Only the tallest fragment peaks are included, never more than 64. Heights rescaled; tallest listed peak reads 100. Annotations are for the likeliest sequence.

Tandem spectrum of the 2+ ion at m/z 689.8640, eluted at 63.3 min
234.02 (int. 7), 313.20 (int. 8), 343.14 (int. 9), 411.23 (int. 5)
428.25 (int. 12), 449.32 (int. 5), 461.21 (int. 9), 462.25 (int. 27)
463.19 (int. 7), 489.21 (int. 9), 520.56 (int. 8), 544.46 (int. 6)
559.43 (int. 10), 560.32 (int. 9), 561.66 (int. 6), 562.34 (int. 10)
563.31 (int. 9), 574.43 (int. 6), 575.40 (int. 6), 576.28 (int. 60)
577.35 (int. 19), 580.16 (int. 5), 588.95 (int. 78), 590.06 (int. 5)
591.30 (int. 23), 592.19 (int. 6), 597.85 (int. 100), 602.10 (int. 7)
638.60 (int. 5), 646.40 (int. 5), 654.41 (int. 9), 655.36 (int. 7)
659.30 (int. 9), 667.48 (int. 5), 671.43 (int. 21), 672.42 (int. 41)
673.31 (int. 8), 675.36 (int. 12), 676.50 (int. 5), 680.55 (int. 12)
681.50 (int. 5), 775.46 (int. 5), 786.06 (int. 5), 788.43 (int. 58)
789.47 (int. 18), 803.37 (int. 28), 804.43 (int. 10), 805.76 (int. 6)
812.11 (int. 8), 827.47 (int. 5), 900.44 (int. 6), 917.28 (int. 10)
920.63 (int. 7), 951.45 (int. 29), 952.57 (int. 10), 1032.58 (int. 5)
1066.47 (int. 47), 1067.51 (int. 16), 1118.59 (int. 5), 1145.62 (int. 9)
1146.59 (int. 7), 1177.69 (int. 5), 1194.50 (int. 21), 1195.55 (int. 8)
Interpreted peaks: y2 234.02; y4 462.25; y5 576.28; y7 788.43; y8 951.45; y9 1066.47; y10 1194.50; y10(2+) 597.85; y11(2+) 654.41; b3 313.20; b4 428.25; b5 591.30; b7 803.37; b9 1032.58; b10 1145.62; y6-H2O 671.43; y10-H2O(2+) 588.95; b4-NH3 411.23; b8-NH3 900.44; a7 775.46; y6-NH3 or b6-H2O 672.42; y4 M+1 463.19; y5 M+1 577.35; b5 M+1 592.19; y7 M+1 789.47; b7 M+1 804.43; y8 M+1 952.57; y9 M+1 1067.51; b10 M+1 1146.59; y10 M+1 1195.55
Proposed peptide: AIQDYVLNDLSK [99%]
PTMs: none; Elemental formula: C61H99N15O21; Error: -0.4 ppm; Share of listed intensity explained: 74%; Observed mass: 1377.713 Da; Residues whose order the peaks leave open: V6-L7, S11-K12

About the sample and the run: Proteins were cut into peptides with trypsin. Spectra from LTQ Orbitrap Velos, fragmentation method CID. MS2 resolution: low (0.5 m/z tolerance).